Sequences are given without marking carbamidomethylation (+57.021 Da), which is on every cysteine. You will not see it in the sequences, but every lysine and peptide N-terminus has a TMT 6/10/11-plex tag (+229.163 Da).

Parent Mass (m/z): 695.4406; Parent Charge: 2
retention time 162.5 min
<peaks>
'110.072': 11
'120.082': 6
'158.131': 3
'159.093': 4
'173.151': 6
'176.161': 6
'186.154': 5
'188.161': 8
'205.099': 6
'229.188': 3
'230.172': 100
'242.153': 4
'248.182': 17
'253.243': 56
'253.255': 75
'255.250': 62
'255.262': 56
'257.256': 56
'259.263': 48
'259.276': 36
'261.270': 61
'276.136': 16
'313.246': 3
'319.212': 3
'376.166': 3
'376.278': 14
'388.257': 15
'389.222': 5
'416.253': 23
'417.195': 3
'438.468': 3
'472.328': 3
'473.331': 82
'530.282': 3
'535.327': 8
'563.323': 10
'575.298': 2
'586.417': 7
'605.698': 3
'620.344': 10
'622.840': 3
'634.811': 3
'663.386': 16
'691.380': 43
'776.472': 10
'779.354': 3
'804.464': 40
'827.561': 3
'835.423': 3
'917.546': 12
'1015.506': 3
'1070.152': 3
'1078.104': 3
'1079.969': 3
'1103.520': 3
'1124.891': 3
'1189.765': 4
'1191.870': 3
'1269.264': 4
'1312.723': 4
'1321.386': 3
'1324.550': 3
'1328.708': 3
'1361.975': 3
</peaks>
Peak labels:
y1 +K: 376.278
y2 +P: 473.331
y3 +I: 586.417
y6 +GAL: 827.561
b1 +W: 416.253
b2 +F: 563.323
b3 +G: 620.344
b4 +A: 691.380
b5 +L: 804.464
b6 +I: 917.546
a1: 388.257
a2: 535.327
a4: 663.386
a5: 776.472
int(GAL): 242.153
int(FGA): 276.136
int(FGAL): 389.222
imm. F: 120.082
imm. W: 159.093
cleaved tag: 230.172
Best hit: WFGALIPK (confidence 99%)
PTMs: only the fixed ones | Matched intensity: 42% | Taxon: Mytilus galloprovincialis | Precursor neutral mass: 1388.867 Da

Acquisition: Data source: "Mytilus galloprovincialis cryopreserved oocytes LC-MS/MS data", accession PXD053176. This sample is of Mytilus galloprovincialis origin. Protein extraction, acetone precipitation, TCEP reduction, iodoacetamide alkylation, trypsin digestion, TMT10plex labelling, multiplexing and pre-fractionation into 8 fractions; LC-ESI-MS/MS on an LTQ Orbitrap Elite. Conditions of this sample: material: oocytes; multiplexed conditions: seawater control, DMSO 1.5 M, ethylene glycol 1.5 M, each cryoprotectant with flash freezing or monitored slow freezing; fraction: 8. Proteolysis: trypsin. Which instrument? LTQ Orbitrap Elite.